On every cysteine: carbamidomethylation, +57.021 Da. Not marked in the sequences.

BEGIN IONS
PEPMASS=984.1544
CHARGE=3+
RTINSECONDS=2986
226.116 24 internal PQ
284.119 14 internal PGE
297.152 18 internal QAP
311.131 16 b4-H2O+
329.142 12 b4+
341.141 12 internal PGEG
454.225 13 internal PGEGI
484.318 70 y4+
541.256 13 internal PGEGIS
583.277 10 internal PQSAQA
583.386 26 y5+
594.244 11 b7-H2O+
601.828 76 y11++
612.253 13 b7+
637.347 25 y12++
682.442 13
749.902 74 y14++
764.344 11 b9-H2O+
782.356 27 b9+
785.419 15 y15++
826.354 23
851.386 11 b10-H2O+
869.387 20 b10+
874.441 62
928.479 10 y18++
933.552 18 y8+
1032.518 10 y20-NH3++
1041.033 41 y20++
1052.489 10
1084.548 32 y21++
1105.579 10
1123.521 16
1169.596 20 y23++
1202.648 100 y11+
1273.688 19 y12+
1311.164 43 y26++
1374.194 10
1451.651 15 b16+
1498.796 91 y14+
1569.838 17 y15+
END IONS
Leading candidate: SGPSPGEGISPQSAQAPQAPGDNHVVPVLR at M+1
Certainty: probable
Elemental formula: C126H201N39O43; Theoretical neutral mass: 2948.4740 Da; Intensity explained: 87%; Cleavages seen: 12 of 29; Taxon: Homo sapiens; Residues the ladder does not order: S1-S4, P5-E7, G8-I9, P11-Q12, S13-Q15, P17-Q18, P20-D22, N23-V25, P27-R30

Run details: Taxonomy: Homo sapiens. The sample: strain: HCA2-hTert; material: primary fibroblasts; genotype: wild type; treatment: heavy SILAC labeling (13C6 Arg, 13C6 Lys); time: 4 days of labeling; medium: SILAC MEM with 15% dialyzed FBS; setting: confluent quiescent culture; fraction: 5. Fragmentation method: HCD.